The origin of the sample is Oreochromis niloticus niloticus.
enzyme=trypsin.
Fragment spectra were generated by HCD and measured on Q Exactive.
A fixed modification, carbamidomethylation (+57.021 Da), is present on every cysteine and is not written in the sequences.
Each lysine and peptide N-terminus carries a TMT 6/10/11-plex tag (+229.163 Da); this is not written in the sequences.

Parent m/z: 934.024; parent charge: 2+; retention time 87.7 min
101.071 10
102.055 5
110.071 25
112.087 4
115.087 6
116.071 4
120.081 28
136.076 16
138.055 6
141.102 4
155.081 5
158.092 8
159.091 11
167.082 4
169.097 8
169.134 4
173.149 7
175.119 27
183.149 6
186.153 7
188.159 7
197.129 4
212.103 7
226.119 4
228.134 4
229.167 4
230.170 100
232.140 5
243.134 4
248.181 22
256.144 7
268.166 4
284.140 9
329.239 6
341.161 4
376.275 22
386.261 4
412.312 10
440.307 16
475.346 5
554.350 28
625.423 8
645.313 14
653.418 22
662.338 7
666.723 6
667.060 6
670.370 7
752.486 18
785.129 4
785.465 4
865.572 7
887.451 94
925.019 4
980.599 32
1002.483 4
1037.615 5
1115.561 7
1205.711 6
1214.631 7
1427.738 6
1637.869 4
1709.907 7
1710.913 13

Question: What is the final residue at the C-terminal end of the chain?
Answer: Arginine (R)

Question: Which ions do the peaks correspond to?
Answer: {"y1+": 175.119, "y5+": 662.338, "y8+": 887.451, "y9+": 1002.483, "y10+": 1115.561, "y11+": 1214.631, "y13+": 1427.738, "b2+": 440.307, "b3+": 554.350, "b4+": 653.418, "b5+": 752.486, "b6+": 865.572, "b7+": 980.599, "b8+": 1037.615, "b10+": 1205.711, "y1-NH3+": 158.092, "y5-NH3+": 645.313, "a2+": 412.312, "a4+": 625.423, "precursor-H2O++": 925.019, "internal PA-CO": 141.102, "internal GP": 155.081, "internal PA": 169.097, "internal GPA": 226.119, "internal LN": 228.134, "internal PW-CO": 256.144, "internal PW": 284.140, "internal PWG": 341.161, "imm R-NH3": 112.087, "imm F": 120.081, "imm W": 159.091, "tag ion": 230.170}

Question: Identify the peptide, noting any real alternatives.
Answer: PLNVVLDGPAPWGFR (confidence 0.99)